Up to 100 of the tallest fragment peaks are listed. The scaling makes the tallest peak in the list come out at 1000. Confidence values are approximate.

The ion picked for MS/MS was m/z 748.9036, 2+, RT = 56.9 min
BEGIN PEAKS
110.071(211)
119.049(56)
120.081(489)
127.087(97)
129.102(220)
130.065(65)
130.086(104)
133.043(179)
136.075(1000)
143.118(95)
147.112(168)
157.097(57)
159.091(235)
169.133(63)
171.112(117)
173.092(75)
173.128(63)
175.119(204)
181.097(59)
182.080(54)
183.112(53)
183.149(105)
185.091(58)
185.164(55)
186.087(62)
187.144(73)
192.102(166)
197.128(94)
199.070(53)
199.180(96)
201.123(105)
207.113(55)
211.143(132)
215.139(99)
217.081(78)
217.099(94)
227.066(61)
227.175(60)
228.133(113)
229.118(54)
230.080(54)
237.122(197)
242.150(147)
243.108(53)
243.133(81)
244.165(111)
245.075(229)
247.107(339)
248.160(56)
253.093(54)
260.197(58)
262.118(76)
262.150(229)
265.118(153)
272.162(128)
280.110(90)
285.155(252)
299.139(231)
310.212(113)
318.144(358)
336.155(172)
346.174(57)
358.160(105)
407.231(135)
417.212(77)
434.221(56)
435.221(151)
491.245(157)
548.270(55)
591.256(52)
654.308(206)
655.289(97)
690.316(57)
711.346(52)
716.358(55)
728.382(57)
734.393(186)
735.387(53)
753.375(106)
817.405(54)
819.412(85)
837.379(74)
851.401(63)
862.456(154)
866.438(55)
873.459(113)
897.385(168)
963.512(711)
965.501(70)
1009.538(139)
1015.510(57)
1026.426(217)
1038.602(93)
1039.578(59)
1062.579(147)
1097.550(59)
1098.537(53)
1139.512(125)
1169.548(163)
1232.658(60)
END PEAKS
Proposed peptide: YTAVVPLVYGGETK
Estimated confidence: 0.99
PTMs: none
Matched intensity: 37%
Backbone bonds with an ion: 10 of 13
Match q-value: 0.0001
Protein match: Immunoglobulin J chain (JCHAIN, P01591)
Cleavage: one end was not made by the enzyme
Order not shown by the fragments: Y1-T2, P6-L7, G11-E12
Fragment ions:
129.102	y1-H2O
130.086	y1-NH3
136.075	imm Y
147.112	y1
237.122	a2
247.107	b2-H2O
248.160	y2
265.118	b2
272.162	int. TAV
310.212	int. VPL
318.144	b3-H2O
336.155	b3
407.231	a4
417.212	b4-H2O
434.221	y4
435.221	b4
491.245	y5
654.308	y6
753.375	y7
963.512	y9
1062.579	y10

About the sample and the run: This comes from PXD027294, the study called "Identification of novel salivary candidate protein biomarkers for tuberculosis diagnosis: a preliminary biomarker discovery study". The sample is from Homo sapiens. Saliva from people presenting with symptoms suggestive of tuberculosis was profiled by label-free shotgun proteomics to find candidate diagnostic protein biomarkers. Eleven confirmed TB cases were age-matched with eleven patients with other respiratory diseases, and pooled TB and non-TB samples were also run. The protease here was trypsin. The instrument in this experiment was Q Exactive; ions were fragmented by HCD.